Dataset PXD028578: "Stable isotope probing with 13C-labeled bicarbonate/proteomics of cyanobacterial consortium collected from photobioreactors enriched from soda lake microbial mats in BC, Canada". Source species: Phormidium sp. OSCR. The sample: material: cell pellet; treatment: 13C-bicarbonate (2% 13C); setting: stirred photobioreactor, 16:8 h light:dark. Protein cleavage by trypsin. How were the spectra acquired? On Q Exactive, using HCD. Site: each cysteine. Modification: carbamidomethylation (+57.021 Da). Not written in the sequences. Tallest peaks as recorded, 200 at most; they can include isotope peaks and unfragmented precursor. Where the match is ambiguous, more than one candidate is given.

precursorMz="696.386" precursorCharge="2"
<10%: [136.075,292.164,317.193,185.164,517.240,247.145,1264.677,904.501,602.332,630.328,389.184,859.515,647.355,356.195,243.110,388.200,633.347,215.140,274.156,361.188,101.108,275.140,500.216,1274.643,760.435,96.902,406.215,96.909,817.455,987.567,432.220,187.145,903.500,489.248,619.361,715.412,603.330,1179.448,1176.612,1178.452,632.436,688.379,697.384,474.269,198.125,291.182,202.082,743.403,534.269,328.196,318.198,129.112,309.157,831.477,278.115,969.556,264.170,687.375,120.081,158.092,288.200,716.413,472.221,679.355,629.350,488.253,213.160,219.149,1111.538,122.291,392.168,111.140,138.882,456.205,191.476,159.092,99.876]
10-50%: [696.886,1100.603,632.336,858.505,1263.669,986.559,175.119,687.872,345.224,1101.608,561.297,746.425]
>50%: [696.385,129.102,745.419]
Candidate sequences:
  KYNQILASEGIR | 99%
Molecular formula: C61H102N18O19
Observed mass: 1390.757 Da
Order not fixed by the main ion series: none
Fragment ions: 175.119: y1; 288.200: y2; 345.224: y3; 474.269: y4; 561.297: y5; 632.336: y6; 745.419: y7; 858.505: y8; 986.559: y9; 1100.603: y10; 1263.669: y11; 292.164: b2; 406.215: b3; 534.269: b4; 647.355: b5; 760.435: b6; 831.477: b7; 158.092: y1-NH3; 328.196: y3-NH3; 274.156: b2-H2O; 275.140: b2-NH3; 388.200: b3-H2O; 389.184: b3-NH3; 517.240: b4-NH3; 630.328: b5-NH3; 743.403: b6-NH3; 101.108: a1; 264.170: a2; 687.375: precursor-H2O^2; 687.872: precursor-NH3^2; 696.385: precursor^2; 243.110: internal-NQ; 278.115: internal-YN; 356.195: internal-NQI; 136.075: Imm-Y; 688.379: precursor-NH3^2 13C; 696.886: precursor^2 13C; 697.384: precursor^2 13C2; 746.425: y7 13C; 859.515: y8 13C; 987.567: y9 13C; 1101.608: y10 13C; 1264.677: y11 13C